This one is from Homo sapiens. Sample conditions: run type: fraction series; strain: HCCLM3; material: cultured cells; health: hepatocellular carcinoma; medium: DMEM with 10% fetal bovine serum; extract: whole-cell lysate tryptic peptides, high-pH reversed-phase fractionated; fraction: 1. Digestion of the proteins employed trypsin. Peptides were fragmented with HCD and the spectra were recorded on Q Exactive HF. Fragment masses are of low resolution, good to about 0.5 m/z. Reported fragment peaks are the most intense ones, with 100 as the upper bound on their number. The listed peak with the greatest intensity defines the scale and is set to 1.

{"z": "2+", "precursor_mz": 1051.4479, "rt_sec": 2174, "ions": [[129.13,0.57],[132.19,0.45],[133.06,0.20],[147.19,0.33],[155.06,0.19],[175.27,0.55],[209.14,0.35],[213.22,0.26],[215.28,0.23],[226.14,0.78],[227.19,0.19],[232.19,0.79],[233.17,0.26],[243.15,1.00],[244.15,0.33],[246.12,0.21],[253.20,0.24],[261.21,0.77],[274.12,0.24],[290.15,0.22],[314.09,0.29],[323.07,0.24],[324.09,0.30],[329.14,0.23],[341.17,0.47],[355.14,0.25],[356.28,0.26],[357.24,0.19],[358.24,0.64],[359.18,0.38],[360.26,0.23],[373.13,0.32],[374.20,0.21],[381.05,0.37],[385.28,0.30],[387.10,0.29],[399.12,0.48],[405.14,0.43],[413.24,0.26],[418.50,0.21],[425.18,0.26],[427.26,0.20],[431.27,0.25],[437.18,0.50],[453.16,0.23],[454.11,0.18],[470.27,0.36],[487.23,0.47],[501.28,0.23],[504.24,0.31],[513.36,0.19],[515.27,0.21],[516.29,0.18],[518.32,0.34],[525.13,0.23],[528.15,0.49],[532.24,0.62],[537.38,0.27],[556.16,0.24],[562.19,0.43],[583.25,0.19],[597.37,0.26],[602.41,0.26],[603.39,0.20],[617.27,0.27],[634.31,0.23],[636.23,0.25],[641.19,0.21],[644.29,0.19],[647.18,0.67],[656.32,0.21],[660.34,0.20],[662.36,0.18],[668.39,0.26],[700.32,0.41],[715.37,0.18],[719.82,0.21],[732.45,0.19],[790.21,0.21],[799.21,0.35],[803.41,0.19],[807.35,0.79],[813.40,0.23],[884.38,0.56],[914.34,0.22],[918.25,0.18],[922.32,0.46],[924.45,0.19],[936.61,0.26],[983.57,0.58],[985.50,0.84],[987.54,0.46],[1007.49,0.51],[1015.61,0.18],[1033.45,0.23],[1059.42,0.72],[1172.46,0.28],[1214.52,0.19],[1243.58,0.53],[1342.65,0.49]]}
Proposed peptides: {"NQDEC[Carbamidomethyl]IVALHDC[Carbamidomethyl]N[Deamidated]GDVNK": 0.98}
Modifications: carbamidomethylation on C5, carbamidomethylation on C12 and deamidation on N13
Elemental formula: C83H132N26O34S2
Mass error: -1.3 ppm
Explained intensity: 30%
Bonds covered: 13 of 17
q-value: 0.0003
Protein match: Ubiquitin-associated protein 2 (UBAP2, Q5T6F2)
Protein's organism: Homo sapiens
Peak annotations:
147.19 y1
261.21 y2
360.26 y3
532.24 y5
807.35 y7
922.32 y8
1059.42 y9
1172.46 y10
1243.58 y11
1342.65 y12
243.15 b2
358.24 b3
487.23 b4
129.13 y1-H2O
515.27 y5-NH3
226.14 b2-NH3
341.17 b3-NH3
647.18 b5 or y6